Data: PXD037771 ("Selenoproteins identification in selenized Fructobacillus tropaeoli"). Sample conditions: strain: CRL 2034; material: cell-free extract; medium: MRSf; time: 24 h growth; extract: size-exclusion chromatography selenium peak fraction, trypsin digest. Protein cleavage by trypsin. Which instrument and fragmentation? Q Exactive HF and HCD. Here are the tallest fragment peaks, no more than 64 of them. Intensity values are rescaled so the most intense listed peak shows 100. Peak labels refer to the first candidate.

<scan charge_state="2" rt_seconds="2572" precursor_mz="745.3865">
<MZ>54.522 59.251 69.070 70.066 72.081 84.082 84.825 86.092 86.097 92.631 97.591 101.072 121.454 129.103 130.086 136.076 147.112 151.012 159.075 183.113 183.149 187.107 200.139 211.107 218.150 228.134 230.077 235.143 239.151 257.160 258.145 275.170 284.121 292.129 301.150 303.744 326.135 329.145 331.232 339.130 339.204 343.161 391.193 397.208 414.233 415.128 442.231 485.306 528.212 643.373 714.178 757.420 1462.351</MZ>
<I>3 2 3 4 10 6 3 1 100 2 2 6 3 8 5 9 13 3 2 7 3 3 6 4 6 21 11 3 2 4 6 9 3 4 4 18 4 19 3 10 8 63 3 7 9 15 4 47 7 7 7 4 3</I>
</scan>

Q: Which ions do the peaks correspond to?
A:
* 147.11 = y1 +K
* 275.17 = y2 +Q
* 485.31 = y4 +PL
* 643.37 = y6 +GT
* 757.42 = y7 +N
* 228.13 = b2 +IN
* 343.16 = b3 +D
* 442.23 = b4 +V
* 129.10 = y1-H2O
* 130.09 = y1-NH3
* 257.16 = y2-H2O
* 258.15 = y2-NH3
* 211.11 = b2-NH3
* 326.14 = b3-NH3
* 200.14 = a2
* 414.23 = a4
* 159.08 = int. GT
* 230.08 = int. ND
* 292.13 = int. YQ
* 329.15 = int. NDV
* 339.20 = int. PLQ
* 391.19 = int. VYQ
* 70.07 = immonium P
* 72.08 = immonium V
* 84.08 = immonium K-NH3
* 86.10 = immonium L/I
* 101.07 = immonium Q
* 136.08 = immonium Y

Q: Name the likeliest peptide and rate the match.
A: INDVYQNGTPLQK
Confidence: 99%
Other possibilities: none found